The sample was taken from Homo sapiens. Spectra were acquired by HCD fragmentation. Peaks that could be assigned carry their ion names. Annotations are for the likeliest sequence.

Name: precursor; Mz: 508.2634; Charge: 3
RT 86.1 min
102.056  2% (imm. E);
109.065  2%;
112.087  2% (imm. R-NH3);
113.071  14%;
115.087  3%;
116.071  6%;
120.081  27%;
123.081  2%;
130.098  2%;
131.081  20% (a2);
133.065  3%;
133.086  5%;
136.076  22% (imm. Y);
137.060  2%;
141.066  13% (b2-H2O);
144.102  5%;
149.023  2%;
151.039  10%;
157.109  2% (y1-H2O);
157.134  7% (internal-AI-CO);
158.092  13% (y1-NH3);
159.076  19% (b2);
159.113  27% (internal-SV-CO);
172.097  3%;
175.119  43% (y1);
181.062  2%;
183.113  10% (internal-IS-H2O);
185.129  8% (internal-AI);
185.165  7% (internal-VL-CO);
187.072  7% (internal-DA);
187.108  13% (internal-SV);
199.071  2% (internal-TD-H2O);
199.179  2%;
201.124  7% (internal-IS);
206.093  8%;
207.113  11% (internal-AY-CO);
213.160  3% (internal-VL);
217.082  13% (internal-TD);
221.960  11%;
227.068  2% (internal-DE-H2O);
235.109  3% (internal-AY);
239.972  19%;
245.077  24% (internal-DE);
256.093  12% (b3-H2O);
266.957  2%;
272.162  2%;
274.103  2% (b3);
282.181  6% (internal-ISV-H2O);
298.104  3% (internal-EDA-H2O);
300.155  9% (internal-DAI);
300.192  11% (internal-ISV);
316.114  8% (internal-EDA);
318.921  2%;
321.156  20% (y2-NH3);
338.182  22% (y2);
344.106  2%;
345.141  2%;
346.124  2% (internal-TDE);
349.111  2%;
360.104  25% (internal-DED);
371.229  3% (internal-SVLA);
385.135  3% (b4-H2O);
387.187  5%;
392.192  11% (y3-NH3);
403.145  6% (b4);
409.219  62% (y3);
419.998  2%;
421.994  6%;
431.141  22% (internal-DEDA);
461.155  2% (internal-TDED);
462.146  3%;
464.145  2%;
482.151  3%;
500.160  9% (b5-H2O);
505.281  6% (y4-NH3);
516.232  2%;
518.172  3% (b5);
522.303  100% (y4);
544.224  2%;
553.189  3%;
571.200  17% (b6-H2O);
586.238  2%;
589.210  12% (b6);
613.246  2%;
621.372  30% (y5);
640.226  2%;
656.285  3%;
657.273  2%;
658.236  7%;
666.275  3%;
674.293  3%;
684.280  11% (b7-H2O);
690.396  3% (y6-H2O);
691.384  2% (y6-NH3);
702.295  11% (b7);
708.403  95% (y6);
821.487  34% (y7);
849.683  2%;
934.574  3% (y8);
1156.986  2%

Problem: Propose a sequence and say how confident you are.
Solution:
1. GTDEDAIISVLAYR 0.99